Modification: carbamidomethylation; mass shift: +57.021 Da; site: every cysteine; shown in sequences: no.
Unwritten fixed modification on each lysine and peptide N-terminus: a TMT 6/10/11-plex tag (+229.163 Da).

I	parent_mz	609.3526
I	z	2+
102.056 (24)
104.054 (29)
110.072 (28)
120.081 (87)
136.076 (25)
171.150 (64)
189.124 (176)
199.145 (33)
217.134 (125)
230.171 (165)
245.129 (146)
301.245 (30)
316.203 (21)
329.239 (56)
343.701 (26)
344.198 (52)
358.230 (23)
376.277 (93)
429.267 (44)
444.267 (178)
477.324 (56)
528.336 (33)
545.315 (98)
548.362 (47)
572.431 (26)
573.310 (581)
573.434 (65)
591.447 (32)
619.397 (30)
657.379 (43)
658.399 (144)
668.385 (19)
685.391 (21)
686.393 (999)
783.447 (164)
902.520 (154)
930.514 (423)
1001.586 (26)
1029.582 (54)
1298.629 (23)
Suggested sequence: VDEIPFVVA - 99%
PTMs: only the fixed ones | Mass error: +0.0 ppm | Intensity explained: 85% | Bond coverage: 7 of 8 | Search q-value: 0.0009 | Protein: Aconitate hydratase (acnA, Q0K8F1) | Position in protein: 77-85 | Neutral mass: 1216.691 Da | Peptide ends: one end was not made by the enzyme
Annotated peaks: 102.056 is E immonium, 120.081 is F immonium, 171.150 is internal-VV-CO, 189.124 is y2, 199.145 is internal-VV, 217.134 is internal-PF-CO, 230.171 is tag ion, 245.129 is internal-PF, 301.245 is a1, 329.239 is b1, 344.198 is internal-PFV, 444.267 is b2, 545.315 is a3, 573.310 is b3, 658.399 is a4, 668.385 is b4-H2O, 686.393 is b4, 783.447 is b5, 902.520 is a6, 930.514 is b6, 1001.586 is a7, 1029.582 is b7

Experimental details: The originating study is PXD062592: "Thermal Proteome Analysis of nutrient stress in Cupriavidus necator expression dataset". Sample from Cupriavidus necator H16. Experimental condition: strain: H16; material: cells. Digestion: trypsin. Spectra were acquired on Q Exactive. Charge deconvolution was applied to those fragments whose charge was readable.